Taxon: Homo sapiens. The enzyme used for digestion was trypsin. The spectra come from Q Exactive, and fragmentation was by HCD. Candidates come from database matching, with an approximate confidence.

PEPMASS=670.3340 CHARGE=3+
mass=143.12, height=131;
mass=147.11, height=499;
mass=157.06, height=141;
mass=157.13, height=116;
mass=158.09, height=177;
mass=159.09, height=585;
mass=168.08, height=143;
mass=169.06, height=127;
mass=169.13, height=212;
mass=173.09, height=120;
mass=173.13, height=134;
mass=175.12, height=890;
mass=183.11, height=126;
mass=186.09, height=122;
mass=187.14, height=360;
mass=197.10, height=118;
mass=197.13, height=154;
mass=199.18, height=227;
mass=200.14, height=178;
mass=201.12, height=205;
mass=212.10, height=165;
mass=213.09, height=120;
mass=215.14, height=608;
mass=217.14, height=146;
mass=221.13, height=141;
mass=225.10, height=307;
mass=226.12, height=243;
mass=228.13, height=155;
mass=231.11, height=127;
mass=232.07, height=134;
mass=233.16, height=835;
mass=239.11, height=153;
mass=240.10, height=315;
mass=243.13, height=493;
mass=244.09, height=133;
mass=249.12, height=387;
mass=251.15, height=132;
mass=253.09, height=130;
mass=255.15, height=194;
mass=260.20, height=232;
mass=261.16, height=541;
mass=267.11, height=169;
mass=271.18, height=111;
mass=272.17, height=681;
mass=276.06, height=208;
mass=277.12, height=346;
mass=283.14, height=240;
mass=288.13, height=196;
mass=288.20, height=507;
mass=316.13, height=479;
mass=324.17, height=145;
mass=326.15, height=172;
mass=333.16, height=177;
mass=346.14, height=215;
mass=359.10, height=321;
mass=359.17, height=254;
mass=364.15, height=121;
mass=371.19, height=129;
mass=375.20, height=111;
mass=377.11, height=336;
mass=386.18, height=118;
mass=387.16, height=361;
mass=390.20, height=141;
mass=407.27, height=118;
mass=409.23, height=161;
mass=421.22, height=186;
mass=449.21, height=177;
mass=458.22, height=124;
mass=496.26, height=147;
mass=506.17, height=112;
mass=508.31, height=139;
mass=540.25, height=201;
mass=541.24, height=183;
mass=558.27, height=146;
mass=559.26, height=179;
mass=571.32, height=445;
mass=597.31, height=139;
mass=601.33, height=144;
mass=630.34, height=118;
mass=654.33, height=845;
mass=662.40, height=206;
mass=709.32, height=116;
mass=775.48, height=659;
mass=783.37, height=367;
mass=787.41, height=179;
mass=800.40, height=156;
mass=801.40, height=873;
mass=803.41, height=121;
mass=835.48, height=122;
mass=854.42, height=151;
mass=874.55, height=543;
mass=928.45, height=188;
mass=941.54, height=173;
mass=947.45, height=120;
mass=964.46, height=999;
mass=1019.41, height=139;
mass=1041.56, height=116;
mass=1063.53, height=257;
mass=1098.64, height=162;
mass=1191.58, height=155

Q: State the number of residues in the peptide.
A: 18 residues in total.

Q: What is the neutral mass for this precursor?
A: First m/z − 1.00728, then × 3: 2007.980 Da.

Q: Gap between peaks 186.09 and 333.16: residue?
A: Gap 147.07: phenylalanine (F), residue mass 147.07.

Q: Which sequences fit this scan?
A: QGFAATLEQVYFGTSHPR
Confidence in the match: very high, 99%

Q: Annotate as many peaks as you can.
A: 158.09 is a2, 168.08 is b2-H2O, 169.06 is b2-NH3, 175.12 is y1, 186.09 is b2, 255.15 is y2-NH3, 272.17 is y2, 316.13 is b3-NH3, 326.15 is internal-TSH, 333.16 is b3, 371.19 is internal-LEQ, 386.18 is b4-H2O, 387.16 is b4-NH3, 409.23 is y3, 496.26 is y4, 558.27 is b6-H2O, 559.26 is b6-NH3, 597.31 is y5, 654.33 is y6, 800.40 is b8-H2O, 801.40 is y7, 803.41 is y14++, 928.45 is b9-H2O, 964.46 is y8, 1063.53 is y9, 1191.58 is y10

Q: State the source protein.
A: Ceramide glucosyltransferase (UGCG, Q16739), residues 178 to 195.

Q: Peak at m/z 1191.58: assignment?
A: The peak at m/z 1191.58 comes from y10, that is, the last 10 residues (QVYFGTSHPR), charge 1+.

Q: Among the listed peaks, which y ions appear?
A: y1, y2, y3, y4, y5, y6, y7, y8, y9, y10 and y14.

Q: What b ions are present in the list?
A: b2 and b3.